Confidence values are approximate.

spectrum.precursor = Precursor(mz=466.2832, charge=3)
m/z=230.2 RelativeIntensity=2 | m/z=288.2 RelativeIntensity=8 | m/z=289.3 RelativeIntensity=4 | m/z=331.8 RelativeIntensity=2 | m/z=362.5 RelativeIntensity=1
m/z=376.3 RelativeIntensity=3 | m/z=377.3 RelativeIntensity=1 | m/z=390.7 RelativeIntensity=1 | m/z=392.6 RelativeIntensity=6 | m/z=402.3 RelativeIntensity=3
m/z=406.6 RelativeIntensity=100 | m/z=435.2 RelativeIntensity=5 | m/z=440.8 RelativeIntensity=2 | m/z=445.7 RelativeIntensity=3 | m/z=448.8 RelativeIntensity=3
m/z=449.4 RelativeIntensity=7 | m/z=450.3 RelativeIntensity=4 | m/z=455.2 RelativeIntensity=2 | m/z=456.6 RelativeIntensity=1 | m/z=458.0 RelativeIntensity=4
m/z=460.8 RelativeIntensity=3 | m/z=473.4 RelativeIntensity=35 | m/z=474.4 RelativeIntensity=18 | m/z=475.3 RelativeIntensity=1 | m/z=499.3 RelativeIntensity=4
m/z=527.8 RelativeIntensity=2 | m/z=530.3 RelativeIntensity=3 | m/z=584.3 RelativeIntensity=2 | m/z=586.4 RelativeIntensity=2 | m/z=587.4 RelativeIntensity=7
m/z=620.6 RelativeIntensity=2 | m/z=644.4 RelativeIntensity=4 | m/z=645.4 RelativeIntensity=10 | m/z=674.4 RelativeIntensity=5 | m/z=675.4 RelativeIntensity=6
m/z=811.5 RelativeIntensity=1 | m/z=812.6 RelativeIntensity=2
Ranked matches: {"ASLINSQPLPK(+229.16)": "75%", "none of these": "25%"}
Precursor neutral mass: 1395.828 Da
Marked peaks:
y5^2 or b8^2	406.6
y2	473.4
b5	499.3
y1	376.3

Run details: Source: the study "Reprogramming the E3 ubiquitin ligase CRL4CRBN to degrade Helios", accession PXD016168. The analysed material came from Homo sapiens. The sample: run type: fraction series; strain: Jurkat; material: cells; health: T-cell acute lymphoblastic leukemia cell line; time: 4 hours; tmt channels: vehicle (DMSO) x3, ALV1 1 µM, ALV2 1 µM; fraction: 16. The digestion used trypsin. For these measurements the instrument was Orbitrap Fusion Lumos and fragmentation was done by CID. MS2 resolution: low (0.5 m/z tolerance).